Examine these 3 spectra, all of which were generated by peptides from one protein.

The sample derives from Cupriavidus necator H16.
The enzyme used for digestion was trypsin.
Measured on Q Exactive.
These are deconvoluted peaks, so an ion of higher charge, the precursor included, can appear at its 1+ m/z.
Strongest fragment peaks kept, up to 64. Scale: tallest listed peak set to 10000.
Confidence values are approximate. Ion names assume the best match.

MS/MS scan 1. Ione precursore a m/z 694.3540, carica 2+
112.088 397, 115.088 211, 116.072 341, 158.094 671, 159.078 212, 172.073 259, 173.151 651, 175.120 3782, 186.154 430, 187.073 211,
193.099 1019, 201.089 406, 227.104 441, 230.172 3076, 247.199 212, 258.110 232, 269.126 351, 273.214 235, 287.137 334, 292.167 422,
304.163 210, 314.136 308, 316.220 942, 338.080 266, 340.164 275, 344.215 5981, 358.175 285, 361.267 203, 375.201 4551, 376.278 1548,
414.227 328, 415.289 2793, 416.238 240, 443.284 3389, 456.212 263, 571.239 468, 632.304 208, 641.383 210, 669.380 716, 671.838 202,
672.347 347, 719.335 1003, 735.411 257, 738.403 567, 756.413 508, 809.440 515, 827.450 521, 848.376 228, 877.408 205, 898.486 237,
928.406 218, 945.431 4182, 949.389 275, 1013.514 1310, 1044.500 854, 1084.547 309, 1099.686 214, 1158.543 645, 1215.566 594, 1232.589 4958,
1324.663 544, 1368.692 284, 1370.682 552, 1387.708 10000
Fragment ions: imm. R-NH3 at 112.09, y_1-NH3+ at 158.09, int(SA) at 159.08, y_1+ at 175.12, int(AD) at 187.07, int(AE) at 201.09, int(PE) at 227.10, cleaved tag at 230.17, int(AAD) at 258.11, y_2-NH3+ at 287.14, y_2+ at 304.16, int(PES) at 314.14, a_1+ at 316.22, b_1+ at 344.22, y_3-NH3+ at 358.18, y_3+ at 375.20, a_2+ at 415.29, b_2+ at 443.28, int(PESAA) at 456.21, int(PESAAD) at 571.24, y_6+ at 632.30, a_4+ at 641.38, b_4+ at 669.38, y_7+ at 719.34, b_5-H2O+ at 738.40, b_5+ at 756.41, b_6-H2O+ at 809.44, b_6+ at 827.45, y_8+ at 848.38, b_7+ at 898.49, y_9-NH3+ at 928.41, y_9+ at 945.43, b_8+ at 1013.51, y_10+ at 1044.50, b_9+ at 1084.55, parent+ at 1387.71
Call: [TMT6plex]-NVPESAADAER 99%

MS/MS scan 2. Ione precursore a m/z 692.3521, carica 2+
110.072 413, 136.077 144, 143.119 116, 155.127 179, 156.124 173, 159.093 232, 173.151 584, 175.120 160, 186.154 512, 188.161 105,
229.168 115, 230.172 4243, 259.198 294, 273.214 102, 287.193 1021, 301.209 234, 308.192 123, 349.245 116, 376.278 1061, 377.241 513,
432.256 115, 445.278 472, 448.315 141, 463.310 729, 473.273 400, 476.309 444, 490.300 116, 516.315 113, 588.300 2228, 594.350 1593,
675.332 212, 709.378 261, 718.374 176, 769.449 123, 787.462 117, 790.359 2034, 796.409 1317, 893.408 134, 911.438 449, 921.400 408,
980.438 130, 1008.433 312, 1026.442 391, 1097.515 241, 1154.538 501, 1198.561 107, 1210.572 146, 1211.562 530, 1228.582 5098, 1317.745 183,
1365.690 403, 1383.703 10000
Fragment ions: imm. W at 159.09, cleaved tag at 230.17, a_1+ at 259.20, b_1+ at 287.19, y_1+ at 376.28, a_2+ at 445.28, y_2+ at 463.31, b_2+ at 473.27, b_3+ at 588.30, y_3+ at 594.35, b_4+ at 675.33, y_4+ at 709.38, b_5+ at 790.36, y_5+ at 796.41, a_6+ at 893.41, y_6+ at 911.44, b_6+ at 921.40, a_7+ at 980.44, b_7+ at 1008.43, y_7+ at 1097.52, parent+ at 1383.70
Call: [TMT6plex]-GWDSDMSK[TMT6plex] 99%

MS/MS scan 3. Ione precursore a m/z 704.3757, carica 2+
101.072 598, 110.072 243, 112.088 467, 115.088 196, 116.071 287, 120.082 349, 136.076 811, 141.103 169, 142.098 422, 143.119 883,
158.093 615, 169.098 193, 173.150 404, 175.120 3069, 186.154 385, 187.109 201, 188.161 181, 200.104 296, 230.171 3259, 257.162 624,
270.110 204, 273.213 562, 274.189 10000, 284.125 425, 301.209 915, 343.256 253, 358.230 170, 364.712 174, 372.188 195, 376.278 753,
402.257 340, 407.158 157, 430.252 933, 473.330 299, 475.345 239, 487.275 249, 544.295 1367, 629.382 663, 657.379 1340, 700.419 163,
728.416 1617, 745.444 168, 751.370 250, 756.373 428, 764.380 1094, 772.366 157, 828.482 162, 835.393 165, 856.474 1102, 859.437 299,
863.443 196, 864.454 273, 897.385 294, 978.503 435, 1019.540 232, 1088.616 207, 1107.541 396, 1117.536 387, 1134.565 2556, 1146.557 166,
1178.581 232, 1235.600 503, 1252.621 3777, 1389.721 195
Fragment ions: imm. Q at 101.07, imm. R-NH3 at 112.09, imm. Y at 136.08, y_1-NH3+ at 158.09, y_1+ at 175.12, int(AQ) at 200.10, cleaved tag at 230.17, y_2-NH3+ at 257.16, a_1+ at 273.21, y_2+ at 274.19, b_1+ at 301.21, y_3-NH3+ at 372.19, a_2+ at 402.26, int(QYD) at 407.16, b_2+ at 430.25, b_3+ at 544.30, a_4+ at 629.38, b_4+ at 657.38, a_5+ at 700.42, b_5+ at 728.42, y_6+ at 751.37, a_6+ at 828.48, b_6+ at 856.47, y_7+ at 864.45, y_8+ at 978.50, b_7+ at 1019.54, y_9+ at 1107.54, b_8-NH3+ at 1117.54, b_8+ at 1134.57
Call: [TMT6plex]-AENLAQYDVR 99%

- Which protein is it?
  ABC-type transporter, periplasmic component (H16_A0935, Q0KD40).

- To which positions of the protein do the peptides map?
  NVPESAADAER (91-101), AENLAQYDVR (146-155), GWDSDMSK (258-265).

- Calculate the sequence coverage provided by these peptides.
  Residue count: 29 covered of 381 total (8%).